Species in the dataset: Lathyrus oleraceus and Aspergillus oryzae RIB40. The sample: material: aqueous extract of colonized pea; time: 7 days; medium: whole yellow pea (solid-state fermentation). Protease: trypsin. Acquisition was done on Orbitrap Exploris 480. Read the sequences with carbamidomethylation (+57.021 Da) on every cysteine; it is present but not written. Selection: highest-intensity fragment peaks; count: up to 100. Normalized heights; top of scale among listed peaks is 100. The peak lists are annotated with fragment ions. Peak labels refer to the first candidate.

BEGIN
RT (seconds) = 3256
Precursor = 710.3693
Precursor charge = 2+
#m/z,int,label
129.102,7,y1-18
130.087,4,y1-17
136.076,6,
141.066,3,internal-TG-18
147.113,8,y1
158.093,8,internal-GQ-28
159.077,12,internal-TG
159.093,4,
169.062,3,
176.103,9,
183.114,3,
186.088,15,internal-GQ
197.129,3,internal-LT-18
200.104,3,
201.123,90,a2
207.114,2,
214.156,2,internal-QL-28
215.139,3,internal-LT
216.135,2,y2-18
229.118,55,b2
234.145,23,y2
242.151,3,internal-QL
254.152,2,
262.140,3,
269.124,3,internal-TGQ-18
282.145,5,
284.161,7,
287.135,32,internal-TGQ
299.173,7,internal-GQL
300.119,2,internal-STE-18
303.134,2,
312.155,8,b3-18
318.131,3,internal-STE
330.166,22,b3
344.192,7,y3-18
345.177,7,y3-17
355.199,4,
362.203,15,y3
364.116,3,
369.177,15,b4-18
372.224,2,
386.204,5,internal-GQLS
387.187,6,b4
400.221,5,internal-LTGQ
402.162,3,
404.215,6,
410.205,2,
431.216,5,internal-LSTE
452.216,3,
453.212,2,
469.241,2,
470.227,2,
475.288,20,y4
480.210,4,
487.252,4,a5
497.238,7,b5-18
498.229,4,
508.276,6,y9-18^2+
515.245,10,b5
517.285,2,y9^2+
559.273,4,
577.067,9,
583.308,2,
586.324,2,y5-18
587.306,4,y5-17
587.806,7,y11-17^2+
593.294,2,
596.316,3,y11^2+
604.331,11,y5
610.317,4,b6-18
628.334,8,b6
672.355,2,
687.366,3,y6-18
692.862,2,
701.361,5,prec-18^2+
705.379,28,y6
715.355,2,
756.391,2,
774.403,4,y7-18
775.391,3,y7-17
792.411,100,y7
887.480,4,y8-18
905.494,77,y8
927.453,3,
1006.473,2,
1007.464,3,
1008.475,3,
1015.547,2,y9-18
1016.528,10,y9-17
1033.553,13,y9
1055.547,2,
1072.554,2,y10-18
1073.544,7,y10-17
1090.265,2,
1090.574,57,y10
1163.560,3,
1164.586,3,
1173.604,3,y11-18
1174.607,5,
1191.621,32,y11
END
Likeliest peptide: DLTGQLSTELQSK, very strong, 99%
Modifications: none
Elemental formula: C59H102N16O24
Theoretical neutral mass: 1418.7253 Da
Error: -0.9 ppm
Intensity explained: 85%
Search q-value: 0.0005
Organism: Aspergillus oryzae
Specificity: one end was not made by the enzyme
Order not shown by the fragments: D1-L2